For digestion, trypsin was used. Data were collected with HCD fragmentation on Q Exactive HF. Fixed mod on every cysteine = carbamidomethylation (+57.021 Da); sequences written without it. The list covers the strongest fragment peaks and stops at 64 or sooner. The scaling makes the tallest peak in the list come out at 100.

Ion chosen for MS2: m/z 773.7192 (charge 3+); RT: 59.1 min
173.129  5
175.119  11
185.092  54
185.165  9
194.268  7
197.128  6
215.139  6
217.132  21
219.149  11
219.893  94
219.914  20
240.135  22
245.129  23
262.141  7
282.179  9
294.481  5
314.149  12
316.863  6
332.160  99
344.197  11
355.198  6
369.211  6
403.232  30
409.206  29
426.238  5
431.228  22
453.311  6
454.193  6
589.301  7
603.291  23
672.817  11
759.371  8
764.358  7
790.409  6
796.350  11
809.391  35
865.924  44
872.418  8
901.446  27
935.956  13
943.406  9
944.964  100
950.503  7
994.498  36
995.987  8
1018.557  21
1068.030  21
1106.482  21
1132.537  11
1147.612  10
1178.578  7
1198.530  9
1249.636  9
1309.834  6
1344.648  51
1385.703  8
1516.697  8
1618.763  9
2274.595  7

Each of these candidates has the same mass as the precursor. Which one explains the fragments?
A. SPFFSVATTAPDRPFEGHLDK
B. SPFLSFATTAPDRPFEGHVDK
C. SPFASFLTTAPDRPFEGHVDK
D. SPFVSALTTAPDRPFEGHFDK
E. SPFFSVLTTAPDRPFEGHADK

Pick D, SPFVSALTTAPDRPFEGHFDK. Compare the matched b and y ions: 5 for A, 5 for B, 5 for C, 17 for D and 5 for E.

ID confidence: near certain, 99%
Annotated peaks:
185.092 → b2
197.128 → int LT-H2O
215.139 → int LT
217.132 → int PF-CO
245.129 → int PF
262.141 → y2
314.149 → b3-H2O
332.160 → b3
344.197 → int PFV
403.232 → a4
409.206 → y3
431.228 → b4
589.301 → b6
603.291 → y5
672.817 → y11++
809.391 → y14++
865.924 → y15++
901.446 → y16++
935.956 → y17-H2O++
944.964 → y17++
994.498 → y18++
1068.030 → y19++
1132.537 → y9
1344.648 → y11
1516.697 → y13